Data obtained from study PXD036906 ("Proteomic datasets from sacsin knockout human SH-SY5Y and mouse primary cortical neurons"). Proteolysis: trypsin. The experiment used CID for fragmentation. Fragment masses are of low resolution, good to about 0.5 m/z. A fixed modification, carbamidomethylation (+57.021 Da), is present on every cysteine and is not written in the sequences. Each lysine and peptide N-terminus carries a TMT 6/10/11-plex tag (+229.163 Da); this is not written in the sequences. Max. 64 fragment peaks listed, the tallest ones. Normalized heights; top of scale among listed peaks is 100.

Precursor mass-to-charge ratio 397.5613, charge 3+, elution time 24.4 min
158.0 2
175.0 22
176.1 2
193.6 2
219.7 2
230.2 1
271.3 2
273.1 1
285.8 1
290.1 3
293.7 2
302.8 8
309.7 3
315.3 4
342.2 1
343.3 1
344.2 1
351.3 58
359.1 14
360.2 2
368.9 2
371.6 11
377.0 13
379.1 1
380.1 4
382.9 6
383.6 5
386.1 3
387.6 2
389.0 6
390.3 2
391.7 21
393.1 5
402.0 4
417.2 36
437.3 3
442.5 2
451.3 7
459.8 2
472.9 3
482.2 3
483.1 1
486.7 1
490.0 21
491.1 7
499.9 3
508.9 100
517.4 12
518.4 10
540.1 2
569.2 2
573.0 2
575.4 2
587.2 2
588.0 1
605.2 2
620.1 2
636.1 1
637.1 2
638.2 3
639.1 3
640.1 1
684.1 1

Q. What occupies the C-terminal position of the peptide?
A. R, that is, arginine.

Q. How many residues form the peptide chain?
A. A total of 8 residues.

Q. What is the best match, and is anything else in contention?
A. RLSDTVDR [very strong]

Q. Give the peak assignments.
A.
508.9 b7(2+)
351.3 b4(2+)
175.0 y1
391.7 precursor-H2O(3+)
490.0 y4
491.1 y4 isotope
451.3 b6(2+)
389.0 y3
290.1 y2
386.1 b1
482.2 b2-NH3
158.0 y1-NH3
605.2 y5